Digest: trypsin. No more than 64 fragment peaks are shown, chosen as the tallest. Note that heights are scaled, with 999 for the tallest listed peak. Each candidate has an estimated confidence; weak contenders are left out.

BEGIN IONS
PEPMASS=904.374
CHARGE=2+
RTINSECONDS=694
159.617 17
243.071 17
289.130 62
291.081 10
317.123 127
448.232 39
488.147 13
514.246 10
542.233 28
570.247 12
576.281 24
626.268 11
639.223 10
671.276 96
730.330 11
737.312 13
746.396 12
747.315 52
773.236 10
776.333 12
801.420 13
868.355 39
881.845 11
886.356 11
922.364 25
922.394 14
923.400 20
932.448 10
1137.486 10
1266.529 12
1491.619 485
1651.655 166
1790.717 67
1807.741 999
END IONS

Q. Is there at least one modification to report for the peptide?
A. Yes, list carbamidomethylation on the N-terminus, carbamidomethylation on C2, carbamidomethylation on C8 and carbamidomethylation on C12.

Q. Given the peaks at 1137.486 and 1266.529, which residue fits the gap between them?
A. gap=129.043; residue=glutamate (E); residue mass=129.043

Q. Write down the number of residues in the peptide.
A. 14 residues in total.

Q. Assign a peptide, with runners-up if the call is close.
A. [+57.0215]-VC[+57.0215]PQESQC[+57.0215]EGQC[+57.0215]IR
Match probability: 90%

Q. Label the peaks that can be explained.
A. [(289.130, "a2"), (317.123, "b2"), (448.232, "y3"), (542.233, "b4"), (570.247, "int. PQESQ"), (576.281, "y4"), (671.276, "b5"), (737.312, "y12-H2O^2"), (868.355, "b7-H2O"), (886.356, "b7"), (922.394, "y7"), (1137.486, "y9"), (1266.529, "y10"), (1491.619, "y12"), (1651.655, "y13"), (1807.741, "parent")]

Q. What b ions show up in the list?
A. b2, b4, b5 and b7.

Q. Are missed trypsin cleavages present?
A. Missed sites: 0.

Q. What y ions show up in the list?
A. y3, y4, y7, y9, y10, y12 and y13.

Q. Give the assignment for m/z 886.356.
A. The annotation at m/z 886.356 is b7, which stands for the first 7 residues (VCPQESQ), charge 1+.